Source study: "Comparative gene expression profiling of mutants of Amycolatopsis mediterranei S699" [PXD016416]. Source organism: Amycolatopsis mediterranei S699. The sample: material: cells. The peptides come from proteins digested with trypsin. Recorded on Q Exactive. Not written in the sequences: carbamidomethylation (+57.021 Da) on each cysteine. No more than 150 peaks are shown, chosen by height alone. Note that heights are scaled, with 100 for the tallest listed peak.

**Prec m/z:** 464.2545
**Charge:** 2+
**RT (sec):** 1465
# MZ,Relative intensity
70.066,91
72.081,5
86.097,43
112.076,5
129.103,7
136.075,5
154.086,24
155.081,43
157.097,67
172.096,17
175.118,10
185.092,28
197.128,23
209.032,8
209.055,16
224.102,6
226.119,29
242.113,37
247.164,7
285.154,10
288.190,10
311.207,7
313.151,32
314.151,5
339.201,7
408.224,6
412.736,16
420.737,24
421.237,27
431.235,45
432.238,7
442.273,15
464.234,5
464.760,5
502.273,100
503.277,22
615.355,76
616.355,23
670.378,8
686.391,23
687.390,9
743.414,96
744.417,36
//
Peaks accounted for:
y5+	502.273
y8+	743.414
imm P	70.066
y6+	615.355
a2+	157.097
y4+	431.235
int(PG)	155.081
imm L/I	86.097
b3+	242.113
y8+ M+1	744.417
b4+	313.151
int(PGA)	226.119
b2+	185.092
y9++	420.737
y7+	686.391
y6+ M+1	616.355
y5+ M+1	503.277
a4+	285.154
y1+	175.118
y7+ M+1	687.390
int(PGAL)	339.201
y4+ M+1	432.238
b5-H2O+	408.224
b3-H2O+	224.102
Best candidate: SPGALAGQAR
Assignment confidence: 99%
Elemental formula: C38H66N14O13
Mass error: +1.2 ppm
Matched intensity: 80%
Backbone bonds with an ion: 7 of 9
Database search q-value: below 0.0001
Protein: 6-deoxyerythronolide-B synthase (RAM_03175, A0A9R0NRA2)
Residues: 2150-2159
Organism: Amycolatopsis mediterranei
Measured neutral mass: 926.494 Da
Residues the ladder does not order: G7-A9